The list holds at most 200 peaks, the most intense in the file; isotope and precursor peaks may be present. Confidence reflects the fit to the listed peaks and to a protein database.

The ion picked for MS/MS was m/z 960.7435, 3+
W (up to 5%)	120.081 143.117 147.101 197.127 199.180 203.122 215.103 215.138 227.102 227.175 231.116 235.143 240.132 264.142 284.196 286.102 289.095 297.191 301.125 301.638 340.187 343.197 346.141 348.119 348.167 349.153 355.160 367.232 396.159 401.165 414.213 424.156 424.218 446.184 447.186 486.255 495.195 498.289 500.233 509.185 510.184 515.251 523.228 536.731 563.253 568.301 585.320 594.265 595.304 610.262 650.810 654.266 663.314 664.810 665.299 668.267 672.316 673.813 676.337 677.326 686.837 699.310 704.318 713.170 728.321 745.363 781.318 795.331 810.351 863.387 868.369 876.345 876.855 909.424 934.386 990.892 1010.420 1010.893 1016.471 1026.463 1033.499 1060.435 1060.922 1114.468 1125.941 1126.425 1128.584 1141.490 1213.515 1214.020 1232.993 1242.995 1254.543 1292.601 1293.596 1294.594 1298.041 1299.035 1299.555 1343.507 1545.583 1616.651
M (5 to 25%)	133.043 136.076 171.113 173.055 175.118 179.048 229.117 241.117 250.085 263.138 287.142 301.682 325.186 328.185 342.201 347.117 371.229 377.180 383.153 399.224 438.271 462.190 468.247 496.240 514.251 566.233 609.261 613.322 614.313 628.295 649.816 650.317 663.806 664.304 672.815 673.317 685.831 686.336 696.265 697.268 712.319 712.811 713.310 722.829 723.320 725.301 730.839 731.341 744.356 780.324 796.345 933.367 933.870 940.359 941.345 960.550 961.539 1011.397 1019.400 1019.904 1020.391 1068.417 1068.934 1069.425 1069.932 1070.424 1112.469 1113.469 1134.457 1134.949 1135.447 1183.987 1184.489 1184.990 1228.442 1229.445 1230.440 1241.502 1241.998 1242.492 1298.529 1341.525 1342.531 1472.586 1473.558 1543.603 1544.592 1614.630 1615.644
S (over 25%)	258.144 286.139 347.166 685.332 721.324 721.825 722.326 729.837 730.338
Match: DGLLDVMVGDNHAAMLC[Carbamidomethyl]GAC[Carbamidomethyl]GNFDGDR
Estimated probability: 99%
Modified residues: carbamidomethylation on C17 and carbamidomethylation on C20; Theoretical neutral mass: 2879.2095 Da; Mass error: -0.3 ppm; Intensity explained: 42%; Bond coverage: 23 of 26; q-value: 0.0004; From protein: Mucin-2 (Fcgbpl1, E9PVG8); Position in protein: 2529-2555; Order taken from the database: D1-G2, G21-N22, G25-D26
Ions assigned: b3 at 286.139, y3 at 347.166, a3 at 258.144, y10 iso1 at 1069.425, y1 at 175.118, y21^2+ iso1 at 1134.949, y21^2+ at 1134.457, y10 at 1068.417, y11 at 1228.442, b5 at 514.251, y21^2+ iso2 at 1135.447, y19^2+ iso1 at 1019.904, y8 at 940.359, y19^2+ at 1019.400, y23^2+ iso1 at 1241.998, b6 at 613.322, y12 at 1341.525, y7 at 780.324, y11 iso1 at 1229.445, y23^2+ iso2 at 1242.492, y5 at 609.261, b4 at 399.224, y14 at 1543.603, y23^2+ at 1241.502, b5-18 at 496.240, y22^2+ iso1 at 1184.489, y20^2+ at 1068.934, y13 at 1472.586, y9 at 1011.397, a4 at 371.229, y15 at 1614.630, y15 iso1 at 1615.644, y12 iso1 at 1342.531, b2 at 173.055, b7 at 744.356, C(cam) immonium at 133.043, y17^2+ iso1 at 933.870, b3 iso1 at 287.142, y22^2+ iso2 at 1184.990, y22^2+ at 1183.987, int GL at 171.113, y17^2+ at 933.367, int LDV at 328.185, int LLD at 342.201, y11 iso2 at 1230.440, y4 at 462.190, int LD at 229.117, y10 iso2 at 1070.424, int DVM at 346.141, b6-18 at 595.304, int GLL at 284.196, F immonium at 120.081, y16^2+ at 876.345, a5 at 486.255, y3 iso1 at 348.167, a6 at 585.320, b5 iso1 at 515.251, b7 iso1 at 745.363, int C[Carbamidomethyl]GA at 289.095, int GL-28 at 143.117, y23-17^2+ at 1232.993, y24^2+ at 1298.041, int VM at 231.116, int DV at 215.103, y21-17^2+ at 1125.941, y15 iso2 at 1616.651, y19-17^2+ at 1010.893, y18^2+ at 990.892, y5 iso1 at 610.262, int GDNH at 424.156, int LL at 227.175, y23^2+ iso3 at 1242.995, y20-17^2+ at 1060.435, int LL-28 at 199.180, int VM-28 at 203.122

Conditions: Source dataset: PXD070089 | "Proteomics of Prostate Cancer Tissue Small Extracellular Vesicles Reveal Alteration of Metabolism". Sample: Mus musculus. The sample: material: prostate tissue small extracellular vesicles; extract: ultracentrifugation with iodixanol density cushion. The protein sample was treated with trypsin for digestion. Tandem mass spectra were obtained on Q Exactive HF by means of HCD fragmentation.